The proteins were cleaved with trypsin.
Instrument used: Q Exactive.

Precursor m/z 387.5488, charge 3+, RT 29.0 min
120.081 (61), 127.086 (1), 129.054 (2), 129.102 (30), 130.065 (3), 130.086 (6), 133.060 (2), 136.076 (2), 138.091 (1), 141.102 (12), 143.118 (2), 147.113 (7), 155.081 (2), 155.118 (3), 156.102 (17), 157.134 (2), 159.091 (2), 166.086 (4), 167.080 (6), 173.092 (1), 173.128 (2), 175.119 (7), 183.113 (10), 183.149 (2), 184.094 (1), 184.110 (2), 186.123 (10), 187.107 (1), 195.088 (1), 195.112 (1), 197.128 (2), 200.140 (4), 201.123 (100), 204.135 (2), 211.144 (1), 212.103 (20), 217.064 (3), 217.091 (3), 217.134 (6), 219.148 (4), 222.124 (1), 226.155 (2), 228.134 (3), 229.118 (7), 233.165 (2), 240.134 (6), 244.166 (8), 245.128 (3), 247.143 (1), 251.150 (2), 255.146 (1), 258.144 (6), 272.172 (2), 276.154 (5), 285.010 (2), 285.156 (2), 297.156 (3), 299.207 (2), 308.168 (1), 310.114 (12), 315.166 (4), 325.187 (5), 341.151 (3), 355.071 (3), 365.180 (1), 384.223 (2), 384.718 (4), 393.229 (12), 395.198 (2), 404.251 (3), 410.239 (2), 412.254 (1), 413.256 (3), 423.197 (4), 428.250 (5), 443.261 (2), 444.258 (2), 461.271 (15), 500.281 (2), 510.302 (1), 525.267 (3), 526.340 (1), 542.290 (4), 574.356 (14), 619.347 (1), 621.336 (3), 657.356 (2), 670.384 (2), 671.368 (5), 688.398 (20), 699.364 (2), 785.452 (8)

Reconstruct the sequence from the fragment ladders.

The 3+ precursor at m/z 387.5488 corresponds to a neutral mass of 1159.625 Da.

y series | from C-terminus | start H2O + H+ (19.018):
y1 147.113: +128.095 = K
y2 276.154: +129.041 = E
y3 404.251: +128.097 = K
y4 461.271: +57.020 = G
y5 574.356: +113.085 = L/I
y6 688.398: +114.042 = N
y7 785.452: +97.054 = P
Remainder from the last y ion to MH+: 375.18 = an unassigned stretch

Partial sequence: <gap 375.18>PNLGKEK. Mass does not tell L from I, so L stands for either.

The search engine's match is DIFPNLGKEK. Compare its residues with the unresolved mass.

375.18: DIF, 375.179 by calculation
The peptide's calculated mass is 1159.624 Da.

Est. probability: 0.99
Labelled peaks:
| m/z | ion |
|---|---|
| 201.12 | a2 |
| 120.08 | immonium F |
| 129.10 | y1-H2O |
| 212.10 | internal-PN |
| 688.40 | y6 |
| 461.27 | y4 |
| 574.36 | y5 |
| 393.23 | y7 2+ |
| 186.12 | internal-GK |
| 785.45 | y7 |
| 229.12 | b2 |
| 147.11 | y1 |
| 130.09 | y1-NH3 |
| 258.14 | y2-H2O |
| 217.13 | internal-FP-CO |
| 276.15 | y2 |
| 428.25 | internal-LGKE |
| 671.37 | y6-NH3 |
| 325.19 | internal-PNL |
| 384.72 | y7-NH3 2+ |
| 200.14 | internal-NL-CO |
| 315.17 | internal-GKE |
| 228.13 | internal-NL |
| 245.13 | internal-FP |
| 404.25 | y3 |
| 297.16 | internal-GKE-H2O |
| 299.21 | internal-LGK |
| 285.16 | internal-NLG |
| 384.22 | y7-H2O 2+ |
| 443.26 | y4-H2O |
| 670.38 | y6-H2O |
| 510.30 | internal-PNLGK |